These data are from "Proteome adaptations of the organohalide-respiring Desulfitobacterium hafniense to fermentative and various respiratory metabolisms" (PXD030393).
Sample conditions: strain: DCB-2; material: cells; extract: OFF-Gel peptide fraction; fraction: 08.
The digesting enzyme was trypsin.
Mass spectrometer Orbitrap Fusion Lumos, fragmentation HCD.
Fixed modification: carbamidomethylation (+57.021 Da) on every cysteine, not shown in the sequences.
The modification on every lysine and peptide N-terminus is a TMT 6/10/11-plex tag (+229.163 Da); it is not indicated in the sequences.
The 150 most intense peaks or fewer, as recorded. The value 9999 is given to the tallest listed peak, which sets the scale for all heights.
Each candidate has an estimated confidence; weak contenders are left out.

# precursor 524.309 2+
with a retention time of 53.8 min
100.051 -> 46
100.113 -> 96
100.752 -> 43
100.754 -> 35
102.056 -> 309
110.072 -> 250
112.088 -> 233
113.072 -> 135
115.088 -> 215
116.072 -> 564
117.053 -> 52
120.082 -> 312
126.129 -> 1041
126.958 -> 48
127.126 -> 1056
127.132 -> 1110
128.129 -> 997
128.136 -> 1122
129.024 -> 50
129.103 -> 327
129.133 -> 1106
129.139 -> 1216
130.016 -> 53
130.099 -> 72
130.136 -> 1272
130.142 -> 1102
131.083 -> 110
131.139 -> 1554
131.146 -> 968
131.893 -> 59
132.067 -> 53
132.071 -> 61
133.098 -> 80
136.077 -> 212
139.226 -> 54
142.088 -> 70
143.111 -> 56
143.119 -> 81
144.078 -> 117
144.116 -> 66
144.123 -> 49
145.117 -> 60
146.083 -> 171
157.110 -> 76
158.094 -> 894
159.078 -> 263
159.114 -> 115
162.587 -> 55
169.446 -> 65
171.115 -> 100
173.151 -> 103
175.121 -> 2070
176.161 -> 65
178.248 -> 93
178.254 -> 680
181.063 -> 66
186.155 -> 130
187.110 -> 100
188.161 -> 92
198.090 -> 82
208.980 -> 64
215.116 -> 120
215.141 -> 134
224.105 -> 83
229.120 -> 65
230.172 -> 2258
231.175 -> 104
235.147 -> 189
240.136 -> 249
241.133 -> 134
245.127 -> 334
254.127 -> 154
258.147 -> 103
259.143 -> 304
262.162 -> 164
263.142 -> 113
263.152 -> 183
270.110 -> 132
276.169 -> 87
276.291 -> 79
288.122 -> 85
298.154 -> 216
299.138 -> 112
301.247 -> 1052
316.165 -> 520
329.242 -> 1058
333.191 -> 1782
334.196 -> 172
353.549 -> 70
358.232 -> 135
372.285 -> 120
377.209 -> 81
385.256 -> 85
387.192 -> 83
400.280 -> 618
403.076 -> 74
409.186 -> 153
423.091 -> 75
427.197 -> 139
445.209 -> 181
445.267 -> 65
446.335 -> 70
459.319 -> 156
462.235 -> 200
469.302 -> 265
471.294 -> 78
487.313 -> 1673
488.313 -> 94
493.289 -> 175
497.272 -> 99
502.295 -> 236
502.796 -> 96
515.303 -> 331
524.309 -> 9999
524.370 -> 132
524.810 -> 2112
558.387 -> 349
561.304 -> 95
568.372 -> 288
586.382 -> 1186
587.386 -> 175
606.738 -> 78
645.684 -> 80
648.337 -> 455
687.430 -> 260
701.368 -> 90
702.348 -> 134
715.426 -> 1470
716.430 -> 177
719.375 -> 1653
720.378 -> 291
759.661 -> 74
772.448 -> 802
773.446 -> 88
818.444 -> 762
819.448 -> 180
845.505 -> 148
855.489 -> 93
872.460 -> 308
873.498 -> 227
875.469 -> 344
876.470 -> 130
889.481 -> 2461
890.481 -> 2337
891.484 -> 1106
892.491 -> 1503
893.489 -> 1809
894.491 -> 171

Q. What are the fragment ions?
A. 175.12 (y1), 276.17 (y2), 333.19 (y3), 462.24 (y4), 561.30 (y5), 648.34 (y6), 719.38 (y7), 329.24 (b1), 400.28 (b2), 487.31 (b3), 586.38 (b4), 715.43 (b5), 772.45 (b6), 873.50 (b7), 157.11 (y1-H2O), 158.09 (y1-NH3), 259.14 (y2-NH3), 316.17 (y3-NH3), 445.21 (y4-NH3), 701.37 (y7-H2O), 702.35 (y7-NH3), 469.30 (b3-H2O), 568.37 (b4-H2O), 855.49 (b7-H2O), 301.25 (a1), 372.29 (a2), 459.32 (a3), 558.39 (a4), 687.43 (a5), 845.51 (a7), 515.30 (parent-H2O^2+), 524.31 (parent^2+), 131.08 (int. AS-CO), 159.08 (int. AS), 159.11 (int. SV-CO), 187.11 (int. SV), 229.12 (int. VE), 240.14 (int. ASV-H2O), 258.15 (int. ASV), 270.11 (int. EGT-H2O), 288.12 (int. EGT), 387.19 (int. ASVE), 102.06 (immonium E), 112.09 (immonium R-NH3), 230.17 (cleaved tag), 126.13 (reporter), 127.13 (reporter), 127.13 (reporter), 128.13 (reporter), 128.14 (reporter), 129.13 (reporter), 129.14 (reporter), 130.14 (reporter), 130.14 (reporter), 131.14 (reporter), 131.15 (reporter), 231.18 (cleaved tag M+1), 334.20 (y3 M+1), 488.31 (b3 M+1), 524.81 (parent^2+ M+1), 587.39 (b4 M+1), 716.43 (b5 M+1), 720.38 (y7 M+1), 773.45 (b6 M+1)

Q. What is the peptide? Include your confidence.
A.
#1 VASVEGTR | almost certain